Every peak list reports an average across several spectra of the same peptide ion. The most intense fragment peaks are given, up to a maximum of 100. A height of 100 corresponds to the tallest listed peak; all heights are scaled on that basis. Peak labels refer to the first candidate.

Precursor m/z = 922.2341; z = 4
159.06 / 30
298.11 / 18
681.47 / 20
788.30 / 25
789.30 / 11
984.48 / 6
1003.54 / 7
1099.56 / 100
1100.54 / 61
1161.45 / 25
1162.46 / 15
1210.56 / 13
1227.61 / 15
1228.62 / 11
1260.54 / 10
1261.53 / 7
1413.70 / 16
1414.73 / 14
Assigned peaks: 1099.56 -> y11, 1227.61 -> y12 +Q, 1413.70 -> y13 +W, 788.30 -> b7, 1161.45 -> b10 +PYI, 1260.54 -> b11 +V, 681.47 -> b12++ +T, 984.48 -> y10-H2O, 1210.56 -> y12-NH3, 159.06 -> Imm-W, 789.30 -> b7 M+1, 1100.54 -> y11 M+1, 1162.46 -> b10 M+1, 1228.62 -> y12 M+1, 1261.53 -> b11 M+1, 1414.73 -> y13 M+1
Proposed sequence: RPASNM[Oxidation]DPYIVTGLLAETTILWQPSLEAEALAAK
Match confidence: tentative
Other possibilities: none

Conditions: Taxonomy: Zea mays. These are HCD spectra. The fragment scans are low resolution (about ±0.5 m/z).